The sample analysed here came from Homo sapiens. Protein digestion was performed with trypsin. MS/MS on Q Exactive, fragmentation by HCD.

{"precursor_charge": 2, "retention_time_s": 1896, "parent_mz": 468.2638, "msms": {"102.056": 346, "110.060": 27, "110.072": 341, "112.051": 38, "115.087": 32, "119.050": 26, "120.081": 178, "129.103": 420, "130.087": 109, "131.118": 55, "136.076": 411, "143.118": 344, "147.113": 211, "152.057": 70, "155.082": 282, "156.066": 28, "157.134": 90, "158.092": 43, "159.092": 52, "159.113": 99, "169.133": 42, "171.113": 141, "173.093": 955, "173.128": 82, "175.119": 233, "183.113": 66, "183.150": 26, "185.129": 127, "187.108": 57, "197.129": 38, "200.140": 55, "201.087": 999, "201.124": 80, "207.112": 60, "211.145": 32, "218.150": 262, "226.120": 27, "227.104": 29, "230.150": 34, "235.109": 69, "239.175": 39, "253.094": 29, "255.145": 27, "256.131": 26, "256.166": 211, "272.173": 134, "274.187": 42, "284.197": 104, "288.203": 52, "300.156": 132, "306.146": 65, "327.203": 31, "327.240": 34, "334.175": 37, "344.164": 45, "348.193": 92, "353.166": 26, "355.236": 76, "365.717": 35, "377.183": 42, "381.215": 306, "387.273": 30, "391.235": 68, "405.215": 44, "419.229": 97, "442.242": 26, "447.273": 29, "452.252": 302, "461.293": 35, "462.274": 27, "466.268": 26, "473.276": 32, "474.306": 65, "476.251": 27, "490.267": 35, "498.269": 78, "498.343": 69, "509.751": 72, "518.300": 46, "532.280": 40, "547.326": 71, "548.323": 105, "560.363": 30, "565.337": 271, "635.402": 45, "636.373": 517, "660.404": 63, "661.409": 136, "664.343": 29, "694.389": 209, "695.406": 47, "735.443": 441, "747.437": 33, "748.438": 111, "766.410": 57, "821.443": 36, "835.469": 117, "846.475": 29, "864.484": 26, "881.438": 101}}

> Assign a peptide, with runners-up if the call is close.
AEVALAYAK
P(correct): 99%

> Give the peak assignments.
147.113 [y1]; 218.150 [y2]; 381.215 [y3]; 452.252 [y4]; 565.337 [y5]; 636.373 [y6]; 735.443 [y7]; 864.484 [y8]; 201.087 [b2]; 300.156 [b3]; 129.103 [y1-H2O]; 130.087 [y1-NH3]; 200.140 [y2-H2O]; 201.124 [y2-NH3]; 846.475 [y8-H2O]; 466.268 [b5-H2O]; 173.093 [a2]; 143.118 [int VA-CO]; 157.134 [int AL-CO]; 171.113 [int VA]; 185.129 [int AL]; 207.112 [int AY-CO]; 235.109 [int AY]; 256.166 [int ALA]; 284.197 [int VAL]; 306.146 [int AYA]; 348.193 [int LAY]; 355.236 [int VALA]; 419.229 [int ALAY]; 102.056 [immonium E]; 136.076 [immonium Y]

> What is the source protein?
Delta-aminolevulinic acid dehydratase (ALAD, P13716), residues 151 to 159.

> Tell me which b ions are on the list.
b2 and b3.